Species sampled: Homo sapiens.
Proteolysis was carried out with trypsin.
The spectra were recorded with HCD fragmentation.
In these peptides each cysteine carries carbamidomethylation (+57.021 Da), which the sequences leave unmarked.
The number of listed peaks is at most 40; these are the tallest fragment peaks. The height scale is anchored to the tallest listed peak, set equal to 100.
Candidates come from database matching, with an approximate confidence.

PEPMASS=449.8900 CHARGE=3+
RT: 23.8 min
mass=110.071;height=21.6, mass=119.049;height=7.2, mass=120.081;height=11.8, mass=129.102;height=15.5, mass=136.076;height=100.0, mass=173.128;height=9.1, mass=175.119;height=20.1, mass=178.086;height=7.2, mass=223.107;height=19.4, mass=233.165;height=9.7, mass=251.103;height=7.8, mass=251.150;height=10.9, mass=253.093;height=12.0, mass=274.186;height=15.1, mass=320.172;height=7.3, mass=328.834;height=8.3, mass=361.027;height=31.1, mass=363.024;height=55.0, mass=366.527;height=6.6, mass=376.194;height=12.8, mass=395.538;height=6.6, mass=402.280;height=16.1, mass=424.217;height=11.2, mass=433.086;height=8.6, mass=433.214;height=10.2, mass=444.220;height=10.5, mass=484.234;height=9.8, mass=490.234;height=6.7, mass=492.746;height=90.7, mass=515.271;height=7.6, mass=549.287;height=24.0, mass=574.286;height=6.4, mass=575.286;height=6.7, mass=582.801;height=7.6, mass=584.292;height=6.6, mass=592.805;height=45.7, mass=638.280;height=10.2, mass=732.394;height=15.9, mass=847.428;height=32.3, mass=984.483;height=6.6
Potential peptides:
1. YSLHDNSEKVR (strong)
Mods: none
Error: -7.2 ppm
Matched intensity: 68%
Source protein: Condensin-2 complex subunit G2 (NCAPG2, Q86XI2)
Species: Homo sapiens
Measured neutral mass: 1346.648 Da
Order taken from the database: N6-E8
Peak assignments:
136.076	immonium Y
492.746	y_8^2
592.805	y_10^2
847.428	y_7
549.287	y_9^2
110.071	immonium H
175.119	y_1
223.107	a_2
402.280	y_3
732.394	y_6
274.186	y_2
253.093	int HD
424.217	y_7^2
251.150	int LH
444.220	parent-NH3^3
484.234	y_8-NH3^2
328.834	y_8^3
251.103	b_2
395.538	y_10^3
366.527	y_9^3
984.483	y_8
584.292	y_10-NH3^2